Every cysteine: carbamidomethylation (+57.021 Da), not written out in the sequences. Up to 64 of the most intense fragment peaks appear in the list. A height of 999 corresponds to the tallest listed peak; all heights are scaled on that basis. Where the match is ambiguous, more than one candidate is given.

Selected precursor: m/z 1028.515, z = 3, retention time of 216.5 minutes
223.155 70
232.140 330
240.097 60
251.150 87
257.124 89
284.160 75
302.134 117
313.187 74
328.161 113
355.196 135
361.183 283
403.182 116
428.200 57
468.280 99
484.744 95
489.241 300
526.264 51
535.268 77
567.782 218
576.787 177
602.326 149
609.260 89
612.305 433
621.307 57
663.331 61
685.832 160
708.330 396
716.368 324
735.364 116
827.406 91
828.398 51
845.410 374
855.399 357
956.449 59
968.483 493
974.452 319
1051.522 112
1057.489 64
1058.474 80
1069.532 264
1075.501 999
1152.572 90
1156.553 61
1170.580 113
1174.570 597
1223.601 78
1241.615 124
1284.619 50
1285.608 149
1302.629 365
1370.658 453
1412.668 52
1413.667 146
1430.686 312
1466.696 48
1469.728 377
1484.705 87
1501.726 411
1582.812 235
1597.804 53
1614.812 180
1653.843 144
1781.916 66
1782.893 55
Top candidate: HIDENVFLTTAEVIAQQVTEENLQEGR
Probability: 99%
Mods: none
Elemental formula: C132H211N37O48
Calculated mass: 3082.5207 Da
Share of listed intensity explained: 93%
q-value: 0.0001
Protein match: Malic enzyme (ME1, A0A674H0X7)
Residues: 481-507
Taxon: Taeniopygia guttata
Neutral mass: 3082.523 Da
Residues whose order the peaks leave open: H1-I2, D3-N5, G26-R27
Fragment assignments:
223.155 70 a2
232.140 330 y2
240.097 60 ?
251.150 87 b2
257.124 89 int. QQ
284.160 75 ?
302.134 117 int. TAE
313.187 74 int. IAQ
328.161 113 int. AQQ
355.196 135 ?
361.183 283 y3
403.182 116 int. TTAE
428.200 57 b7++
468.280 99 ?
484.744 95 b8++
489.241 300 y4
526.264 51 b9-H2O++
535.268 77 b9++
567.782 218 ?
576.787 177 b10-H2O++
602.326 149 y5
609.260 89 b5
612.305 433 b11-H2O++
621.307 57 b11++
663.331 61 ?
685.832 160 b12++
708.330 396 b6
716.368 324 y6
735.364 116 b13++
827.406 91 y7-H2O
828.398 51 ?
845.410 374 y7
855.399 357 b7
956.449 59 y8-H2O
968.483 493 b8
974.452 319 y8
1051.522 112 b9-H2O
1057.489 64 y9-H2O
1058.474 80 y9-NH3
1069.532 264 b9
1075.501 999 y9
1152.572 90 b10-H2O
1156.553 61 y10-H2O
1170.580 113 b10
1174.570 597 y10
1223.601 78 b11-H2O
1241.615 124 b11
1284.619 50 y11-H2O
1285.608 149 y11-NH3
1302.629 365 y11
1370.658 453 b12
1412.668 52 y12-H2O
1413.667 146 y12-NH3
1430.686 312 y12
1466.696 48 ?
1469.728 377 b13
1484.705 87 y13-NH3
1501.726 411 y13
1582.812 235 b14
1597.804 53 ?
1614.812 180 y14
1653.843 144 b15
1781.916 66 b16
1782.893 55 ?

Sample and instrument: The sample originates from Taeniopygia guttata. Sample conditions: run type: fraction series; extract: RIPA buffer protein extract, SDS-PAGE in-gel tryptic digest. The peptides come from proteins digested with trypsin. The peptide ions were fragmented by HCD; the mass spectrometer was Q Exactive.